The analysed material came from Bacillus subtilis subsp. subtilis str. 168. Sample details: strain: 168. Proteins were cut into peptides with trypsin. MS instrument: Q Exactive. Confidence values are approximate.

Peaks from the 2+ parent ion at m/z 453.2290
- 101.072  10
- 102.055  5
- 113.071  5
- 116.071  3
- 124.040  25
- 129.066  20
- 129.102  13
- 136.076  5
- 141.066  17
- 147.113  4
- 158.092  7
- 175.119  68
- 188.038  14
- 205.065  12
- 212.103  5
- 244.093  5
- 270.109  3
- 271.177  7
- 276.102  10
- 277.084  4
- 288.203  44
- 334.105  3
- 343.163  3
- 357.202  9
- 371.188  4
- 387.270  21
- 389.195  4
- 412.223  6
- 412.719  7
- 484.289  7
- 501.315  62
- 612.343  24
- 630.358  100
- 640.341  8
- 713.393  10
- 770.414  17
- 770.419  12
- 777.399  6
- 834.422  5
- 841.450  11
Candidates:
1) AGM(+15.99)ENVLR (99%)
Elemental formula: C36H64N12O13S | Theoretical neutral mass: 904.4437 Da | Precursor error: -0.2 ppm | Intensity explained: 77% | Bonds covered: 7 of 7 | Species: Bacillus subtilis
Peaks accounted for: 101.072 a2 | 102.055 Imm-E | 129.066 b2 | 158.092 y1-17 | 175.119 y1 | 205.065 internal GM(+15.99) | 212.103 b3-64 | 244.093 internal EN | 271.177 y2-17 | 276.102 b3 | 277.084 internal M(+15.99)E | 288.203 y2 | 334.105 internal GM(+15.99)E | 343.163 internal ENV | 357.202 y6-64^2+ | 387.270 y3 | 389.195 y6^2+ | 484.289 y4-17 | 501.315 y4 | 612.343 y5-18 | 630.358 y5 | 713.393 y6-64 | 770.419 y7-64 | 777.399 y6 | 834.422 y7